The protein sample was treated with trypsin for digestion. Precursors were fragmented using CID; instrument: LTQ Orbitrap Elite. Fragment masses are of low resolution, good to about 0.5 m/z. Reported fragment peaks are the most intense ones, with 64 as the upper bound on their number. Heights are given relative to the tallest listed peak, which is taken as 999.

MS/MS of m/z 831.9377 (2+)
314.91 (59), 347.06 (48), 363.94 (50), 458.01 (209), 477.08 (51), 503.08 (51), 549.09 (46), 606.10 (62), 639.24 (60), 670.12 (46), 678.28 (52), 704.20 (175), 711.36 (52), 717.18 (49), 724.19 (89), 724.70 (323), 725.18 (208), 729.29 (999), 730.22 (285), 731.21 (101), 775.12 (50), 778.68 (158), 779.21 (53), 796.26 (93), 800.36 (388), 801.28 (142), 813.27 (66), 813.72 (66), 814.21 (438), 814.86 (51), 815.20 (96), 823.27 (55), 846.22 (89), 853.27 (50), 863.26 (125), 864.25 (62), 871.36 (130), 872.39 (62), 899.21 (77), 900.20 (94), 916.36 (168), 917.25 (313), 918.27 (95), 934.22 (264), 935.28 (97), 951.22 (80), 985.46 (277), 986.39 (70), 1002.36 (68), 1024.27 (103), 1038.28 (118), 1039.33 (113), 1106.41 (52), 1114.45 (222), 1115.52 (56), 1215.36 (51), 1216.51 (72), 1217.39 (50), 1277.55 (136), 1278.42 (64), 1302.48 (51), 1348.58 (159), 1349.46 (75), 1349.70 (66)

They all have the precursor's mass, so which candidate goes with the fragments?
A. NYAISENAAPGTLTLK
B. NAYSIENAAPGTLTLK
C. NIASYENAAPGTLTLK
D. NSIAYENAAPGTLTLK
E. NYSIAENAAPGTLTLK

D.

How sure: 99%
Interpreted peaks: y7+ (729.29), y8+ (800.36), b9-NH3+ (917.25), y7+ iso1 (730.22), y10+ (985.46), b9+ (934.22), y11+ (1114.45), b9-H2O+ (916.36), y13+ (1348.58), y8+ iso1 (801.28), y12+ (1277.55), y9+ (871.36), b8+ (863.26), b9+ iso1 (935.28), b9-NH3+ iso1 (918.27), b8-NH3+ (846.22), y13+ iso1 (1349.46), y10+ iso1 (986.39), y12+ iso1 (1278.42), b8+ iso1 (864.25), y9+ iso1 (872.39), y12++ (639.24), b3+ (314.91), y11+ iso1 (1115.52), b6+ (678.28), y7-H2O+ (711.36), b13+ (1302.48), b7-NH3+ (775.12), b5+ (549.09)